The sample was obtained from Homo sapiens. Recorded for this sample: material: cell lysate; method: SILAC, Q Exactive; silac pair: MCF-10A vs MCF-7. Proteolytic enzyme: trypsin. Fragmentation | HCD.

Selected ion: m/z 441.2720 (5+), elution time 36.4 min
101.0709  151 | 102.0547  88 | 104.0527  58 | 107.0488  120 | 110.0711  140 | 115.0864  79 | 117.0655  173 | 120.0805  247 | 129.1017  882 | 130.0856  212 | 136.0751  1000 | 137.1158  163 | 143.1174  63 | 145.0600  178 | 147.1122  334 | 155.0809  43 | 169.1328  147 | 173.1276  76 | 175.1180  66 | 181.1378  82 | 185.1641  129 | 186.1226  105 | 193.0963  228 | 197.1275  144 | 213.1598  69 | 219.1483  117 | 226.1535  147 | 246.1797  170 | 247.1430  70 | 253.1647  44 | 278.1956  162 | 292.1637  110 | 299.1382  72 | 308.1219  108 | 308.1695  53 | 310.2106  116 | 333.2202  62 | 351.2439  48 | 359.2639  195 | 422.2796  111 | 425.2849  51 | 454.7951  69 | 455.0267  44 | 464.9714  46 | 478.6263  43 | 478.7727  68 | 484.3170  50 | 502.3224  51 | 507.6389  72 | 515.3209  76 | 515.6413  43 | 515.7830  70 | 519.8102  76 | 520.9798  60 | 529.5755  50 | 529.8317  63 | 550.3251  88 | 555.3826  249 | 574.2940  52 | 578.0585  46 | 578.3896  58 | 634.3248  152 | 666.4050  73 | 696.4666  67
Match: SGYYKVLGKGKLPKQPVIVK
Confidence: fairly confident
Calculated monoisotopic mass: 2201.3300 Da
Error: -2.9 ppm
Intensity explained: 50%
Organism: Homo sapiens
Measured neutral mass: 2201.324 Da
Stretches of unproven order: S1-G2, K5-L12, P13-Q15, P16-V17
Fragment matches: {"101.0709": "immonium Q", "117.0655": "a2", "129.1017": "y1-H2O", "130.0856": "y1-NH3", "136.0751": "immonium Y", "145.0600": "b2", "147.1122": "y1", "246.1797": "y2", "278.1956": "y5++", "308.1219": "b3", "310.2106": "PVI internal", "359.2639": "y3", "454.7951": "y8++", "555.3826": "y5", "578.0585": "y16+++", "578.3896": "y16+++ 13C"}